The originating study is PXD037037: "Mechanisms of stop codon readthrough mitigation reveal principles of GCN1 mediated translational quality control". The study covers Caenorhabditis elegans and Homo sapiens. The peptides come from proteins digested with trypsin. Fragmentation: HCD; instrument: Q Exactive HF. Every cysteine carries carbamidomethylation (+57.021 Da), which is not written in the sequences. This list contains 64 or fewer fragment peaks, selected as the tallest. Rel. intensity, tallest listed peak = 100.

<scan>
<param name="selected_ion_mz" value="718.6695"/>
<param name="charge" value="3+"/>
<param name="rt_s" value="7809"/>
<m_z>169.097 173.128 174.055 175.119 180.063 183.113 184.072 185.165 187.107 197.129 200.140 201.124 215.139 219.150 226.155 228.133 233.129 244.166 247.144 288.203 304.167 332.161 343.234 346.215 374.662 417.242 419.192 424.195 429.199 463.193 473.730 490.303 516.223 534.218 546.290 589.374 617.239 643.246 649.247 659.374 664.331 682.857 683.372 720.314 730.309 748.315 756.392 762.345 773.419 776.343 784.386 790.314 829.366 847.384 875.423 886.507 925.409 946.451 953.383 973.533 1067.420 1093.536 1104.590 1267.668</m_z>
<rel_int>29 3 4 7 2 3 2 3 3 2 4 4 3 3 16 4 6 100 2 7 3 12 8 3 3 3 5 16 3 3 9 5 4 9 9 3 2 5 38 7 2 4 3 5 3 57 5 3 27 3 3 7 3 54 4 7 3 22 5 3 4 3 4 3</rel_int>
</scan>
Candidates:
* AGFDHDFYNNSINIEELR (99%)
Mods: none; Formula: C95H136N26O32; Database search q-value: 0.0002; Species: Caenorhabditis elegans; Observed mass: 2152.987 Da; Order not shown by the fragments: A1-D6
Marked peaks:
- y1, 175.119
- y2, 288.203
- y3, 417.242
- y4, 546.290
- y5, 659.374
- y6, 773.419
- y7, 886.507
- y8, 973.533
- y11²⁺, 682.857
- y12²⁺, 756.392
- b6, 643.246
- b7, 790.314
- b8, 953.383
- b9, 1067.420
- b9²⁺, 534.218
- b13²⁺, 748.315